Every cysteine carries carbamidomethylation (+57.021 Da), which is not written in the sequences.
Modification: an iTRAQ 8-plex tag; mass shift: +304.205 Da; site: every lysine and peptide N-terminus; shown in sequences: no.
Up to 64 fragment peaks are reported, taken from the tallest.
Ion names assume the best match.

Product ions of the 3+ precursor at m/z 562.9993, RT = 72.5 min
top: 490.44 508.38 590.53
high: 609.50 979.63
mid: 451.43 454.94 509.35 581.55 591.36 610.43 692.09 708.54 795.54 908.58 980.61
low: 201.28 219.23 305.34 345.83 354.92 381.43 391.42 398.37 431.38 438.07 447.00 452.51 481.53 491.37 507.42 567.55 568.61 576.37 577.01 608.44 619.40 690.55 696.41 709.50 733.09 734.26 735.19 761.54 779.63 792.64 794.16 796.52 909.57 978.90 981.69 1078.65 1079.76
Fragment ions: y3²⁺ at 305.34; y4²⁺ at 354.92; y5-H2O²⁺ at 381.43; y1 at 451.43; y1 M+1 at 452.51; b5²⁺ at 454.94; b6²⁺ or y2-H2O at 490.44; y2 at 508.38; y2 M+1 at 509.35; b8-H2O²⁺ at 581.55; b8²⁺ at 590.53; y3 at 609.50; y3 M+1 at 610.43; y4-H2O at 690.55; b3 at 696.41; y4 at 708.54; y4 M+1 at 709.50; y5-H2O at 761.54; y5 at 779.63; b4 at 795.54; b4 M+1 at 796.52; b5 at 908.58; b5 M+1 at 909.57; b6 at 979.63; b6 M+1 at 980.61; b7 at 1078.65; b7 M+1 at 1079.76
Candidate peptides:
* EDFVLAVTGK | 0.99
Modifications: only the fixed ones
Elemental formula: C63[13C]14H127N17[15N]2O22
Monoisotopic mass: 1685.9813 Da
Precursor error: -3.1 ppm
Intensity explained: 89%
Cleavages seen: 7 of 9
Measured neutral mass: 1685.976 Da

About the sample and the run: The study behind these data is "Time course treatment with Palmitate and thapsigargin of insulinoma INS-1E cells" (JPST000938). The biological source of the sample is Rattus rattus. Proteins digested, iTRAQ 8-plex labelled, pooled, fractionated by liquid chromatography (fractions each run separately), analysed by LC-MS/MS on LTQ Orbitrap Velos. Sample details: material: INS-1E insulinoma cells; strain: INS-1E. Enzyme: trypsin. Spectra were acquired by CID fragmentation; the instrument was LTQ Orbitrap Velos. MS2 resolution: low (0.5 m/z tolerance).